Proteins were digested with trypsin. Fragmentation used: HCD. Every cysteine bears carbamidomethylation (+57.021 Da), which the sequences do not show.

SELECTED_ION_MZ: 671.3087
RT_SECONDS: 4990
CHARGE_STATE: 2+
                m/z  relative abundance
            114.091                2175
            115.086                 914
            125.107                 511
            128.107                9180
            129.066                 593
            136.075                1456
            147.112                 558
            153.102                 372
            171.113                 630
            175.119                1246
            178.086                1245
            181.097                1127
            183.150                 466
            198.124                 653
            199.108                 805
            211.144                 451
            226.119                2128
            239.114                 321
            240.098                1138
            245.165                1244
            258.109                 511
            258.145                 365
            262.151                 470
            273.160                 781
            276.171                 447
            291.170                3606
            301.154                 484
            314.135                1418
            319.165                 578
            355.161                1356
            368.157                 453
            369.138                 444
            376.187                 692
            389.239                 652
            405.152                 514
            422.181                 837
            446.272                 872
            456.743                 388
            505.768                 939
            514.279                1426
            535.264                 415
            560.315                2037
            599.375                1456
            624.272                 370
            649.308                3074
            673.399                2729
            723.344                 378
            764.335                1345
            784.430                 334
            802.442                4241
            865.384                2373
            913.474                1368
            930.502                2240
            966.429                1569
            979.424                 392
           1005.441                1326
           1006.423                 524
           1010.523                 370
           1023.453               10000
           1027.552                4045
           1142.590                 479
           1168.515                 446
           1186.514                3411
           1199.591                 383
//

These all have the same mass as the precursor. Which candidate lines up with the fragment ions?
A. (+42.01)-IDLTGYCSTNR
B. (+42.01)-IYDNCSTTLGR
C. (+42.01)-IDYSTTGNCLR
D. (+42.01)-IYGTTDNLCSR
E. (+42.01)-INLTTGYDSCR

D fits best.

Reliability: 0.99
Ions assigned: 1023.453 (y9) | 128.107 (a1) | 291.170 (a2) | 1186.514 (y10) | 649.308 (y5) | 865.384 (y7) | 966.429 (y8) | 136.075 (imm Y) | 764.335 (y6) | 1005.441 (y9-H2O) | 175.119 (y1) | 422.181 (y3) | 376.187 (b3) | 319.165 (b2) | 1006.423 (y9-NH3) | 405.152 (y3-NH3) | 301.154 (b2-H2O) | 262.151 (y2) | 1168.515 (y10-H2O) | 535.264 (y4)